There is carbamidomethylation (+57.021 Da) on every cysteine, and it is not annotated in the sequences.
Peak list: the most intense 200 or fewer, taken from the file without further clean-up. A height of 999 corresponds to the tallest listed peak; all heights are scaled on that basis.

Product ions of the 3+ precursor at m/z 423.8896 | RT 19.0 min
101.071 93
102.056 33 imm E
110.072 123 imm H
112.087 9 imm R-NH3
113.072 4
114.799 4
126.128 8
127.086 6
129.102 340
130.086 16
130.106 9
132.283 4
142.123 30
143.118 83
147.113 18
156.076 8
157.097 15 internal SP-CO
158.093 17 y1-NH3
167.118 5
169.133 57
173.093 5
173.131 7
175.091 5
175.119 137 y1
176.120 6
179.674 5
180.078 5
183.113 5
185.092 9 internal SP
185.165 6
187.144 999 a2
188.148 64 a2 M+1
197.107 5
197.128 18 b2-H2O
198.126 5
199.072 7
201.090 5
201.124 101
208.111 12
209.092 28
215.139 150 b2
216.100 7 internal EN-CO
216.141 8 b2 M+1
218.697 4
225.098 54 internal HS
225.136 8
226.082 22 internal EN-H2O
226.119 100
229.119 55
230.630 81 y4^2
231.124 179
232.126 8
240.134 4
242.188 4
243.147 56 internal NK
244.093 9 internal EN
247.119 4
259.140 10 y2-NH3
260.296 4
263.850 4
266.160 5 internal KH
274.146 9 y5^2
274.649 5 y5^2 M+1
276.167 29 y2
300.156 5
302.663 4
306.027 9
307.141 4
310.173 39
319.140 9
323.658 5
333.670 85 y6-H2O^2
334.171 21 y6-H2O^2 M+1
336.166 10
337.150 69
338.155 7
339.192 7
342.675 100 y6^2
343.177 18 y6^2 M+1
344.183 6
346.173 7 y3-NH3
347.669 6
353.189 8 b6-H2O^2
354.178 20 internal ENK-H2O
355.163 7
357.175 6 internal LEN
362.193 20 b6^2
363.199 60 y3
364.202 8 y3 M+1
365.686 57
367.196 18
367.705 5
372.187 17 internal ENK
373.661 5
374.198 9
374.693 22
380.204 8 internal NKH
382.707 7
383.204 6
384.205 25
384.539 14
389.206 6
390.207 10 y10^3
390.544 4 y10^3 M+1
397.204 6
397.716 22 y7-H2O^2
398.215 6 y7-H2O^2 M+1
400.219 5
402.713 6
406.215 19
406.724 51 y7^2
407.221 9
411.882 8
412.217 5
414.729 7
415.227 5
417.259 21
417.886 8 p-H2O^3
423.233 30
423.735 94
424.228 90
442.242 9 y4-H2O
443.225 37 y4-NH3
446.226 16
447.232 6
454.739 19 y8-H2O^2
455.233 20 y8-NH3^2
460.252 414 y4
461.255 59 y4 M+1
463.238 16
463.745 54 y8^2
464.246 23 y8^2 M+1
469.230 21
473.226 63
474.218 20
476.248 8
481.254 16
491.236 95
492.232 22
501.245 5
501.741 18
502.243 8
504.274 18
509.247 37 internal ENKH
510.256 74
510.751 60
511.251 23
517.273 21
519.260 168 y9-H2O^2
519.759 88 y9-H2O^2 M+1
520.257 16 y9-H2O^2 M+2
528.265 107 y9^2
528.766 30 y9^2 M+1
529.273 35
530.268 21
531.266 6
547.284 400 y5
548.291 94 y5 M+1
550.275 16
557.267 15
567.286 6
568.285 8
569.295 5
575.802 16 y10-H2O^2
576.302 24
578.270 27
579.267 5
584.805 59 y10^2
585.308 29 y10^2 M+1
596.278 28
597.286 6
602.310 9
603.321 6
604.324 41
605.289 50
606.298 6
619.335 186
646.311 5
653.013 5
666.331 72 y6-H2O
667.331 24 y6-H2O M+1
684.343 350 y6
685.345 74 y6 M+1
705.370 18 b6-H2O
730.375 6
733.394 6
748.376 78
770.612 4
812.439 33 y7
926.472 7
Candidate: TLENKHSPSTR
Confidence in the match: 0.99
Elemental formula: C52H88N18O19; Precursor mass error: -0.3 ppm; Matched intensity: 60%; Bond coverage: 10 of 10; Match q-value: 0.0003; Protein's organism: Homo sapiens; Order taken from the database: none

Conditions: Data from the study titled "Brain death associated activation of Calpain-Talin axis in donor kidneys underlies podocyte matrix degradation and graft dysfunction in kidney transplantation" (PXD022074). The sample was prepared from Homo sapiens. Conditions of this sample: run type: fraction series; material: kidney cortex biopsy, pooled; fraction: gel slice 10. Proteins were proteolysed with trypsin. The peptides were measured on Q Exactive HF.